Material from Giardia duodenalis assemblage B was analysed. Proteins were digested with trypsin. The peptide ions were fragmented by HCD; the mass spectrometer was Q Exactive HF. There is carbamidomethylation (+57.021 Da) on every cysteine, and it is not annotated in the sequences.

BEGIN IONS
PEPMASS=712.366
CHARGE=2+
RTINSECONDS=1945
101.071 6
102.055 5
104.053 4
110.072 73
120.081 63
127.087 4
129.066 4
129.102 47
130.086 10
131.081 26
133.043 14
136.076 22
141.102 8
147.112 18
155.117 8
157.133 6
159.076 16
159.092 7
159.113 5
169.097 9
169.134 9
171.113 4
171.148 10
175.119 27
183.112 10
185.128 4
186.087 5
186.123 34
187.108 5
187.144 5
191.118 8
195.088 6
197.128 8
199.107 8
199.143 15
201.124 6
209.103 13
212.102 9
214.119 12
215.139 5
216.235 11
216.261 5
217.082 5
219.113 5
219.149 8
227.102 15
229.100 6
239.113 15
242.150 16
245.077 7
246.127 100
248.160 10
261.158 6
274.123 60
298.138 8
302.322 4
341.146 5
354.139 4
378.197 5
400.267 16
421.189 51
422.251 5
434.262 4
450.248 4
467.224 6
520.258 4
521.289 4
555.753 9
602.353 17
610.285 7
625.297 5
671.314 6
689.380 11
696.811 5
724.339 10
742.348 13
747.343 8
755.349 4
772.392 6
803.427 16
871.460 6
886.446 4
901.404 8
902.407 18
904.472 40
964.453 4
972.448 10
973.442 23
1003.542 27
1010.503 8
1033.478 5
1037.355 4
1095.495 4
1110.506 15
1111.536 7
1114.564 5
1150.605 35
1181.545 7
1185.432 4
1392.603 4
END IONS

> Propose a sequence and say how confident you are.
1. CLFVTNSPASVTK - near certain

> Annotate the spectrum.
246.127 (a_2), 120.081 (imm(F)), 274.123 (b_2), 421.189 (b_3), 129.102 (y_1-H2O), 904.472 (y_9), 1150.605 (y_11), 1003.542 (y_10), 131.081 (AS-CO internal), 973.442 (b_9-NH3), 902.407 (b_8-NH3), 147.112 (y_1), 602.353 (y_6), 803.427 (y_8), 159.076 (AS internal), 133.043 (a_1), 689.380 (y_7), 972.448 (b_9-H2O), 130.086 (y_1-NH3), 183.112 (VT-H2O internal), 248.160 (y_2), 169.097 (PA internal), 141.102 (PA-CO internal), 201.124 (VT internal), 261.158 (LF internal), 187.108 (SV internal), 159.113 (SV-CO internal), 434.262 (y_4), 520.258 (b_4)

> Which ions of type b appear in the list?
b2, b3 and b4.

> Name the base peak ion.
m/z 246.127 is a_2: the first 2 residues (CL), charge 1+, minus CO.

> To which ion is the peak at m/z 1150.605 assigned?
The peak at m/z 1150.605 is y_11: the last 11 residues (FVTNSPASVTK), charge 1+.

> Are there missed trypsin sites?
It has none.